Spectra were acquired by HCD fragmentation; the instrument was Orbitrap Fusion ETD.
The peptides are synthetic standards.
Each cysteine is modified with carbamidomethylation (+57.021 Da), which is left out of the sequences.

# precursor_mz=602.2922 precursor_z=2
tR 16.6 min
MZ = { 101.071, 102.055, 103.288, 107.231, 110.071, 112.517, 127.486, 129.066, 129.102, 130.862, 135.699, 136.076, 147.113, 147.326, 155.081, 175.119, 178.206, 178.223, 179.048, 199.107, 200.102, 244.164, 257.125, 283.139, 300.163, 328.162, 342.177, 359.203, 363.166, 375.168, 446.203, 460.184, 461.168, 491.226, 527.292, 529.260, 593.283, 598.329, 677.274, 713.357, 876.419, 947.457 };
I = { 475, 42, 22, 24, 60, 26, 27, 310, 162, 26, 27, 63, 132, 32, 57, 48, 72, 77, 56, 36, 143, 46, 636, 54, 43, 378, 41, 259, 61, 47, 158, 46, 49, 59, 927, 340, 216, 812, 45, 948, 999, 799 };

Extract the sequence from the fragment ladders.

The 2+ precursor at m/z 602.2922 corresponds to a neutral mass of 1202.570 Da.

y-ion ladder, read starting at the C-terminus, from H2O plus a proton (19.018):
y1 175.119: +156.101 = R
y3 359.203: +184.084 = a gap that could be P + S
y5 527.292: +168.089 = a gap that could be A + P
y6 598.329: +71.037 = A
y7 713.357: +115.028 = D
y8 876.419: +163.062 = Y
y9 947.457: +71.038 = A
Spacing between the final y ion and MH+: 256.12 = a mass that would fit Q + Q

b ions in order from the N-terminus, measured from a proton (1.007):
b2 257.125: +256.118 = a mass that would fit Q + Q
b3 328.162: +71.037 = A
b4 491.226: +163.064 = Y

Putting the steps together: <256.118>AYDA<168.089><184.084>R. This is not a full sequence.

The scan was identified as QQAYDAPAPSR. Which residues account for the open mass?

256.118 = QQ (calculated 256.117)
168.089 = PA (calculated 168.090)
184.084 = PS (calculated 184.085)
The peptide's calculated mass is 1202.568 Da.

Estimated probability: 0.99
Peak identities: 101.071 [a(1)]; 136.076 [imm Y]; 175.119 [y(1)]; 200.102 [internal QA]; 257.125 [b(2)]; 300.163 [a(3)]; 328.162 [b(3)]; 342.177 [y(3)-NH3]; 359.203 [y(3)]; 363.166 [internal QAY]; 491.226 [b(4)]; 527.292 [y(5)]; 529.260 [y(10)-H2O²⁺]; 593.283 [prec-H2O²⁺]; 598.329 [y(6)]; 713.357 [y(7)]; 876.419 [y(8)]; 947.457 [y(9)]